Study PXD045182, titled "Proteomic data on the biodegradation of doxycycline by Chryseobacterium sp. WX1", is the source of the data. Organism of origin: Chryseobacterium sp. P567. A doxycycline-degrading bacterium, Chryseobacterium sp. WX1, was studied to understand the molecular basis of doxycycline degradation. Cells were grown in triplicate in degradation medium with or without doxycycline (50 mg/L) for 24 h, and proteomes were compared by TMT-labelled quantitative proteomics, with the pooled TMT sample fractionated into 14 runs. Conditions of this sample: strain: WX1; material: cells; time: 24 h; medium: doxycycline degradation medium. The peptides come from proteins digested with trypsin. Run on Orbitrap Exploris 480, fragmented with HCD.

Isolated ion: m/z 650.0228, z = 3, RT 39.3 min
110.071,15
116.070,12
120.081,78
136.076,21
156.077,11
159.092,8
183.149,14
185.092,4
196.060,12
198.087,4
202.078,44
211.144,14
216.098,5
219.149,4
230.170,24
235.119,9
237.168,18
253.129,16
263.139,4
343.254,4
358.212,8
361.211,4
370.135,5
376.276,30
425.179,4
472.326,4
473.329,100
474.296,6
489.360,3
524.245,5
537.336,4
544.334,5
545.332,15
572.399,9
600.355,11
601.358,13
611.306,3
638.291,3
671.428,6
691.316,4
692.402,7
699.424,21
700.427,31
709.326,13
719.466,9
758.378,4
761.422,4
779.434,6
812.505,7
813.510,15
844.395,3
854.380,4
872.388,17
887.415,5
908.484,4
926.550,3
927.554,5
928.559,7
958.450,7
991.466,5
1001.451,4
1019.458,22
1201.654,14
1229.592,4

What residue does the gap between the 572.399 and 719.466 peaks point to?
Gap of 147.067 observed, consistent with residue mass 147.068 for phenylalanine (F).

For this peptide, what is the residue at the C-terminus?
That is lysine (K).

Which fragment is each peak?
{"376.28": "y1 +K(tmt)", "473.33": "y2 +P", "237.17": "y2++", "572.40": "y3 +V", "719.47": "y4 +F", "425.18": "b4", "524.25": "b5 +V", "638.29": "b6 +N", "709.33": "b7 +A", "872.39": "b8 +Y", "1019.46": "b9 +F", "1229.59": "b11 +PL", "691.32": "b7-H2O", "854.38": "b8-H2O", "1001.45": "b9-H2O", "844.40": "a8", "991.47": "a9", "183.15": "int(PL-CO)", "211.14": "int(PL)", "358.21": "int(FPL)", "110.07": "immonium H", "120.08": "immonium F", "136.08": "immonium Y", "230.17": "cleaved tag"}

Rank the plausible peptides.
- ETGHVNAYFPLFVPK(tmt), 99%

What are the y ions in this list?
y1, y2, y3 and y4.

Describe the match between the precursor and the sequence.
m/z calculated: 650.0225. Resulting error: +0.4 ppm.

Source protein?
Proline--tRNA ligase (proS, A0A1Z3VYB5, Chryseobacterium indologenes), residues 57 to 71 (not unique: other genes encoding it, 1).